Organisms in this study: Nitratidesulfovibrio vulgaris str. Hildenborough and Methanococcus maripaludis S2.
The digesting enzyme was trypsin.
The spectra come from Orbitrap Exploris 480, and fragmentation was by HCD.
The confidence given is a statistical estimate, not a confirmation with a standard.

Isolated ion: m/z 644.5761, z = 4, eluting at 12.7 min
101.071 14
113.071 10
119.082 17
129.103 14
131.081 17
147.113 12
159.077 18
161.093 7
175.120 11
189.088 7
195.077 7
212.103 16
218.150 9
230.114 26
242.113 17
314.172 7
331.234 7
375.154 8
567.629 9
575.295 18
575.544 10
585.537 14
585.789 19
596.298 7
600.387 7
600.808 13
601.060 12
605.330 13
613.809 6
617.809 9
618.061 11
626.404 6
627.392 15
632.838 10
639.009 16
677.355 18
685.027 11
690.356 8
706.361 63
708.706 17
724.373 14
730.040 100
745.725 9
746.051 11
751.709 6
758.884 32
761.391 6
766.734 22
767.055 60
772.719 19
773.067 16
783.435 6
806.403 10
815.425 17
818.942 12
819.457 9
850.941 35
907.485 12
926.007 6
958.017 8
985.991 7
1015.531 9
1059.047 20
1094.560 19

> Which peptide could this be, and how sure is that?
ASTQASDTIALHDRKDM(ox)TTLNAAK (prob. 99%)

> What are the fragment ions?
730.040 = y20+++; 706.361 = y19+++; 850.941 = y15++; 758.884 = y13++; 230.114 = int(TQ); 1059.047 = y19++; 1094.560 = y20++; 772.719 = y21+++; 159.077 = b2+; 677.355 = y18+++; 815.425 = y14++; 131.081 = a2+; 242.113 = b3-H2O+; 212.103 = int(TQ-H2O); 639.009 = y17+++; 129.103 = y1-H2O+; 101.071 = Imm-Q; 605.330 = y16+++; 147.113 = y1+; 818.942 = y15-CH4SO++; 907.485 = y16++; 632.838 = y11++; 806.403 = y22+++; 218.150 = y2+; 1015.531 = y18++; 567.629 = y15+++; 958.017 = y17++; 375.154 = int(ASDT); 690.356 = y12++; 189.088 = int(ST); 161.093 = int(ST-CO); 926.007 = y17-CH4SO++

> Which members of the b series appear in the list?
b2.

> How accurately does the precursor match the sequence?
Theoretical m/z 644.5750; mass error +1.8 ppm.

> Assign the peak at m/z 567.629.
The identity of the m/z 567.629 peak is y15+++: the last 15 residues (ALHDRKDMTTLNAAK), charge 3+.